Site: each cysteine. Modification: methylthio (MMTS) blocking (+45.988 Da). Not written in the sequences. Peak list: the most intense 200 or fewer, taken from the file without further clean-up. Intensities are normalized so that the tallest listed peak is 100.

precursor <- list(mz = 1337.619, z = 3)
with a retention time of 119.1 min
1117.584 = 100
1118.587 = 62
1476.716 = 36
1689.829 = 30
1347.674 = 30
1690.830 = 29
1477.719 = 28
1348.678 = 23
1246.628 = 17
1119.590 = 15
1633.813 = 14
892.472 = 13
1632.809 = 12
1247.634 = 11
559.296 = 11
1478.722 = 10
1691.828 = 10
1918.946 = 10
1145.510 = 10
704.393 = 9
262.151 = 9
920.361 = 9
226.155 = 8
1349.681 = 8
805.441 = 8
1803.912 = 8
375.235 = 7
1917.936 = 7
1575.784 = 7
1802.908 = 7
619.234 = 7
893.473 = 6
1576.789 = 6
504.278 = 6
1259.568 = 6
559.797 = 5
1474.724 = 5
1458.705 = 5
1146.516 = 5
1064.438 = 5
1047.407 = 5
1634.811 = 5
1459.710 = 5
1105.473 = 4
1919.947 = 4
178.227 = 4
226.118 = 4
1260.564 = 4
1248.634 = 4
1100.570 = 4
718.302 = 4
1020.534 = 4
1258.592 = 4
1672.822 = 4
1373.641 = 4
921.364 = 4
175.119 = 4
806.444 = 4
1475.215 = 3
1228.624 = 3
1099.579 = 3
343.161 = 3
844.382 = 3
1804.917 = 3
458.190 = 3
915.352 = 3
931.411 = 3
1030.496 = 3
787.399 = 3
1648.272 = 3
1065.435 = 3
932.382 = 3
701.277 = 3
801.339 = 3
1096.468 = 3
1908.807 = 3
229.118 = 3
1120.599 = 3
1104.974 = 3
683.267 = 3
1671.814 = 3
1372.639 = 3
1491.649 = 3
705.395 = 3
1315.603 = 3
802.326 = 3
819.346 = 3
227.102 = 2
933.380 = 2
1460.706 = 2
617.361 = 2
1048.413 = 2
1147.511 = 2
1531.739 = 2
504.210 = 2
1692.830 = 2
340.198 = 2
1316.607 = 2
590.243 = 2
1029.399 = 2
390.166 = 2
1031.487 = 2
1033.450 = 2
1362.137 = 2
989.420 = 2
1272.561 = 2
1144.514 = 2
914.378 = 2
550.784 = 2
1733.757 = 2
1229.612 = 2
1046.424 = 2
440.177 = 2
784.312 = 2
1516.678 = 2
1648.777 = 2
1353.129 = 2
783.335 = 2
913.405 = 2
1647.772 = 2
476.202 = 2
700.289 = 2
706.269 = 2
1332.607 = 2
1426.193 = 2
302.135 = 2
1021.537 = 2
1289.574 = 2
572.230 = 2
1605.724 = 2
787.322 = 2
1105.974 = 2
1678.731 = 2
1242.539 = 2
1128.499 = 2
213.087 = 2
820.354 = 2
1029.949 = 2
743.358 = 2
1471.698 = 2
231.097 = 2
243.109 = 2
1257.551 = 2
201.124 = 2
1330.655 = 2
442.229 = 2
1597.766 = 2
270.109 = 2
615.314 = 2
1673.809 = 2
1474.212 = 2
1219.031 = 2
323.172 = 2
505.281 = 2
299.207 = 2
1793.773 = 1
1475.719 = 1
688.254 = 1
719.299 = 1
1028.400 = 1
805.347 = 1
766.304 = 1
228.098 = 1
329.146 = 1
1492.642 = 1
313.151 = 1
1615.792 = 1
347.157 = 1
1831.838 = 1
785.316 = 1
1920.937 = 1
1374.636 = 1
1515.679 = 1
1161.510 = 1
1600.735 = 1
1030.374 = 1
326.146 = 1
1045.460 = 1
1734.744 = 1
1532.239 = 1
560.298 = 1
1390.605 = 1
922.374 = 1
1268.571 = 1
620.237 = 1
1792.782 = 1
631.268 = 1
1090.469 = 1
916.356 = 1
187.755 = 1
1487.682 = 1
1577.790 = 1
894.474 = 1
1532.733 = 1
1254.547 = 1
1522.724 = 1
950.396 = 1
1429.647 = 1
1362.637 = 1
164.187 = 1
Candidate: STGTENQTMNPKPEYNDSVDLGGVETEPQSTSLEISR
Probability: 0.99
Also possible: -
Mods: none | Formula: C165H264N46O68S | Calculated monoisotopic mass: 4009.8335 Da | Matched intensity: 81% | Backbone bonds with an ion: 29 of 36 | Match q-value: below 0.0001 | Protein: Kinesin-like protein KIF20B (Kif20b, Q80WE4) | Species: Mus musculus | Precursor neutral mass: 4009.835 Da | Residues the ladder does not order: S1-T4, P11-K12, P13-E14, D17-V19
Fragment annotation: 175.119 (y1), 201.124 (int(SL)), 213.087 (int(TE-H2O)), 226.118 (int(PQ)), 226.155 (int(PK)), 227.102 (int(PE)), 228.098 (b3-H2O), 229.118 (int(DL)), 231.097 (int(TE)), 243.109 (int(NQ)), 262.151 (y2), 302.135 (int(DSV)), 313.151 (int(PQS)), 329.146 (b4-H2O), 340.198 (int(NPK)), 343.161 (int(DLGG)), 347.157 (b4), 375.235 (y3), 390.166 (int(PEY)), 458.190 (b5-H2O), 476.202 (b5), 504.210 (int(PEYN)), 504.278 (y4), 505.281 (y4 13C), 550.784 (y10-NH3++), 559.296 (y10++), 559.797 (y10++ 13C), 560.298 (y10++ 13C2), 572.230 (b6-H2O), 590.243 (b6), 615.314 (int(PKPEY)), 617.361 (y5), 619.234 (int(PEYND)), 620.237 (int(PEYND) 13C), 700.289 (b7-H2O), 701.277 (b7-NH3), 704.393 (y6), 705.395 (y6 13C), 706.269 (int(PEYNDS)), 718.302 (b7), 719.299 (b7 13C), 801.339 (b8-H2O), 802.326 (b8-NH3), 805.441 (y7), 806.444 (y7 13C), 819.346 (b8), 820.354 (b8 13C), 892.472 (y8), 893.473 (y8 13C), 894.474 (y8 13C2), 932.382 (b9-H2O), 933.380 (b9-H2O 13C), 950.396 (b9), 1020.534 (y9), 1021.537 (y9 13C), 1046.424 (b10-H2O), 1047.407 (b10-NH3), 1048.413 (b10-NH3 13C), 1064.438 (b10), 1065.435 (b10 13C), 1099.579 (y10-H2O), 1104.974 (b20++), 1105.473 (b20++ 13C), 1105.974 (b20++ 13C2), 1117.584 (y10), 1118.587 (y10 13C), 1119.590 (y10 13C2), 1120.599 (y10 13C3), 1161.510 (b21++), 1228.624 (y11-H2O), 1246.628 (y11), 1247.634 (y11 13C), 1248.634 (y11 13C2), 1272.561 (b12-NH3), 1289.574 (b12), 1330.655 (y12-NH3), 1347.674 (y12), 1348.678 (y12 13C), 1349.681 (y12 13C2), 1353.129 (y25-NH3++), 1458.705 (y13-H2O), 1459.710 (y13-H2O 13C), 1460.706 (y13-H2O 13C2), 1474.212 (y27++), 1474.724 (y27++ 13C), 1475.215 (y27++ 13C2), 1475.719 (y27++ 13C3), 1476.716 (y13), 1477.719 (y13 13C), 1478.722 (y13 13C2), 1487.682 (a14), 1515.679 (b14), 1522.724 (y28-NH3++), 1575.784 (y14), 1576.789 (y14 13C), 1577.790 (y14 13C2), 1615.792 (y15-NH3), 1632.809 (y15), 1633.813 (y15 13C), 1634.811 (y15 13C2), 1671.814 (y16-H2O), 1672.822 (y16-H2O 13C), 1678.731 (b15), 1689.829 (y16), 1690.830 (y16 13C), 1691.828 (y16 13C2), 1692.830 (y16 13C3), 1792.782 (b16), 1793.773 (b16 13C), 1802.908 (y17), 1803.912 (y17 13C), 1804.917 (y17 13C2), 1917.936 (y18), 1918.946 (y18 13C), 1919.947 (y18 13C2), 1920.937 (y18 13C3)

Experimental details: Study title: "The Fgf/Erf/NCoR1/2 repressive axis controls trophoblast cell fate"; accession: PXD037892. Sample species: Mus musculus. Sample conditions: strain: TSGFP trophoblast stem cell line; material: trophoblast stem cells; genotype: Tbl1x-3xFlag overexpression; treatment: PD0325901; dose: 3 µM; extract: anti-FLAG co-immunoprecipitation of nuclear extract, on-bead digest; method: Orbitrap Fusion Lumos. Peptides were produced with trypsin as the protease. How were the ions fragmented? By HCD.